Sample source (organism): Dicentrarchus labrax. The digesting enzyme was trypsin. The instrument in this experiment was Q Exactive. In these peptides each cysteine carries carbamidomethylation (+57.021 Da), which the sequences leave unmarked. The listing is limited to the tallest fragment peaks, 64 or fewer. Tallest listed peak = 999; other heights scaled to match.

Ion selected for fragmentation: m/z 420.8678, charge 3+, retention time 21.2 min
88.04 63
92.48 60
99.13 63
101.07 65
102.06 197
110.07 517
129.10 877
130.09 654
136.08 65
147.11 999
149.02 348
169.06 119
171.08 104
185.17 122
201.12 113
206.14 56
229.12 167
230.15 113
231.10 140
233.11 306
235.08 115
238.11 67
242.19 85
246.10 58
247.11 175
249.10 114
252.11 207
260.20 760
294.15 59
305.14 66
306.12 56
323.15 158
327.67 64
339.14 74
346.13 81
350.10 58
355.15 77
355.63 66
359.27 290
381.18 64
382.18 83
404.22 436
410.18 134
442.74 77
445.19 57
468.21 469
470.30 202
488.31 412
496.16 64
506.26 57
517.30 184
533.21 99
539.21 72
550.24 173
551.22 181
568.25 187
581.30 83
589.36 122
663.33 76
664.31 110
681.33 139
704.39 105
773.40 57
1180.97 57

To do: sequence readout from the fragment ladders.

In neutral form, the 3+ precursor at m/z 420.8678 has a mass of 1259.582 Da.

Series: y; read from: C-terminus; start: water plus a proton (19.018):
y1 147.11: +128.09 = K
y2 260.20: +113.09 = L/I
y3 359.27: +99.07 = V
y4 488.31: +129.04 = E
y5 589.36: +101.05 = T
y6 704.39: +115.03 = D
MH+ minus the last y ion: 556.20 = unidentified residues

b fragments, read from the N-terminus, starting with one proton (1.007):
b(n) 323.15: +322.14 = unidentified residues
b(n) 410.18: +87.03 = S

The complement of y 704.39 lies 147.03 from b 410.18: M(+15.99)

These steps get as far as [gap 322.14]SM[+15.9949]DTEVLK, leaving the gaps open. Any L could be I.

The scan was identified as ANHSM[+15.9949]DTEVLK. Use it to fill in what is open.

322.14 = ANH (calculated 322.139)
Peptide mass: 1259.582 Da (calculated).

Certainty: high, 99%
Interpreted peaks:
147.11 → y1
260.20 → y2
359.27 → y3
488.31 → y4
589.36 → y5
704.39 → y6
323.15 → b3
410.18 → b4
129.10 → y1-H2O
130.09 → y1-NH3
242.19 → y2-H2O
470.30 → y4-H2O
169.06 → b2-NH3
305.14 → b3-H2O
306.12 → b3-NH3
539.21 → b5-H2O
382.18 → a4
201.12 → int. EV-CO
229.12 → int. EV
231.10 → int. TE
252.11 → int. NH
339.14 → int. NHS
346.13 → int. DTE
350.10 → int. SM[+15.9949]D
445.19 → int. DTEV
88.04 → imm D
102.06 → imm E
110.07 → imm H